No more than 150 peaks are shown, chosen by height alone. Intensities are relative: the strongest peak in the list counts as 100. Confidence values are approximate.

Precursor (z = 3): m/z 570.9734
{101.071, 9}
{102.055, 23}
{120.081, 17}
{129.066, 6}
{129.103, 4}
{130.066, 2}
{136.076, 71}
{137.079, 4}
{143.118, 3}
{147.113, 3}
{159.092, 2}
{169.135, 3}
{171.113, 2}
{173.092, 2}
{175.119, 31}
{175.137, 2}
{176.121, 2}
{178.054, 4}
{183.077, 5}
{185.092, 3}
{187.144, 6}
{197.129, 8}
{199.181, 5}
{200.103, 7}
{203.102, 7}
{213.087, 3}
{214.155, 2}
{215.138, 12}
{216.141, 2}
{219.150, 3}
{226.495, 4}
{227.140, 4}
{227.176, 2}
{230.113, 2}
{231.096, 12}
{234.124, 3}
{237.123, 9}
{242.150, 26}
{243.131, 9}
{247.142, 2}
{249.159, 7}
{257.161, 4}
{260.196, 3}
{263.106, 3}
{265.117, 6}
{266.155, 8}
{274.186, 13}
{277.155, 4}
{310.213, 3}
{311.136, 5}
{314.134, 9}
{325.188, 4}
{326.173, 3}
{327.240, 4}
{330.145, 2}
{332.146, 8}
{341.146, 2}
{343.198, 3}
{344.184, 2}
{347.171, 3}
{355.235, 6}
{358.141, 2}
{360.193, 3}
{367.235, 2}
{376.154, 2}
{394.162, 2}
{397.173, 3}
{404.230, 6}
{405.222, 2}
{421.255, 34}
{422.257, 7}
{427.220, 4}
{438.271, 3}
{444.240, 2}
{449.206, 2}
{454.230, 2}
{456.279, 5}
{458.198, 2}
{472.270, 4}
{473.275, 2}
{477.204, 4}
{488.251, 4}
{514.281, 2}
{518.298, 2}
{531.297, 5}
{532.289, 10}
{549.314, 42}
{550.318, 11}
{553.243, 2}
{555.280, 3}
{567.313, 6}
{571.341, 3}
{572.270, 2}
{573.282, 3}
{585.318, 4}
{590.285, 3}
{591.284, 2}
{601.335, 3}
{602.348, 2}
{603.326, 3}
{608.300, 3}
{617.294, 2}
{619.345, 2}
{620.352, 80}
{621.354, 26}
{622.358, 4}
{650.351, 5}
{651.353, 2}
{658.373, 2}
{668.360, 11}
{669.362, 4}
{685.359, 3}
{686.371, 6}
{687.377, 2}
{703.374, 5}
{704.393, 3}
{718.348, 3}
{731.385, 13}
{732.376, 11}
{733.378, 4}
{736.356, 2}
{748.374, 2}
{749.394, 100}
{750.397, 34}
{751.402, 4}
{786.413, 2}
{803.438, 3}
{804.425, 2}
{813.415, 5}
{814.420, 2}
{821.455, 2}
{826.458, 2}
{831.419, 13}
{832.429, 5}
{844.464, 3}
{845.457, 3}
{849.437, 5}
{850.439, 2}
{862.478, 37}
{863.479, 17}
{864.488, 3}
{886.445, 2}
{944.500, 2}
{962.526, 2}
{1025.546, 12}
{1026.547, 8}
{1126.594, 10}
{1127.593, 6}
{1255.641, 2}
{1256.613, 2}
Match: AGLLTETYLEAQFVR
Reliability: 0.99
PTMs: none
Share of listed intensity explained: 81%
Bond coverage: 13 of 14
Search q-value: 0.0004
Protein match: DNA replication licensing factor MCM7 (MCM7, P38132)
Protein positions: 368-382
Species: Saccharomyces cerevisiae
Precursor neutral mass: 1709.898 Da
Assigned peaks:
* 101.071 = a2
* 102.055 = immonium E
* 120.081 = immonium F
* 129.066 = b2
* 136.076 = immonium Y
* 137.079 = immonium Y+i
* 143.118 = int(GL-28)
* 171.113 = int(GL)
* 175.119 = y1
* 176.121 = y1+i
* 187.144 = int(LT-28)
* 197.129 = int(LT-18)
* 199.181 = int(LL-28)
* 200.103 = int(AQ)
* 203.102 = int(TE-28)
* 213.087 = int(TE-18)
* 214.155 = a3
* 215.138 = int(LT)
* 216.141 = int(LT)+i
* 219.150 = int(FV-28)
* 227.176 = int(LL)
* 231.096 = int(TE)
* 237.123 = int(TY-28)
* 242.150 = b3
* 247.142 = int(FV)
* 249.159 = int(YL-28)
* 257.161 = y2-17
* 265.117 = int(TY)
* 274.186 = y2
* 277.155 = int(YL)
* 314.134 = int(TET-18)
* 326.173 = int(LTE-18)
* 327.240 = a4
* 332.146 = int(TET)
* 344.184 = int(LTE)
* 347.171 = int(AQF)
* 355.235 = b4
* 394.162 = int(ETY)
* 404.230 = y3-17
* 421.255 = y3
* 422.257 = y3+i
* 438.271 = b5-18
* 456.279 = b5
* 532.289 = y4-17
* 549.314 = y4
* 550.318 = y4+i
* 555.280 = y9-17^2
* 567.313 = b6-18
* 585.318 = b6
* 603.326 = y5-17
* 620.352 = y5
* 621.354 = y5+i
* 622.358 = y5+2i
* 658.373 = a7
* 668.360 = b7-18
* 669.362 = b7-18+i
* 686.371 = b7
* 687.377 = b7+i
* 731.385 = y6-18
* 749.394 = y6
* 750.397 = y6+i
* 751.402 = y6+2i
* 831.419 = b8-18
* 832.429 = b8-18+i
* 844.464 = y7-18
* 845.457 = y7-17
* 849.437 = b8
* 850.439 = b8+i
* 862.478 = y7
* 863.479 = y7+i
* 864.488 = y7+2i
* 944.500 = b9-18
* 962.526 = b9
* 1025.546 = y8
* 1026.547 = y8+i
* 1126.594 = y9
* 1127.593 = y9+i
* 1255.641 = y10

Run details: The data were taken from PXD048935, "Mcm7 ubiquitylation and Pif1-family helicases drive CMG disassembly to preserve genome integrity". The sample under study is from Saccharomyces cerevisiae. Sample details: strain: W303 background; material: cell extract immunoprecipitate; time: mid S-phase; extract: IgG immunoprecipitation, gel lane cut into 40 slices. The enzyme used for digestion was trypsin. Mass spectrometer: Orbitrap Exploris 480.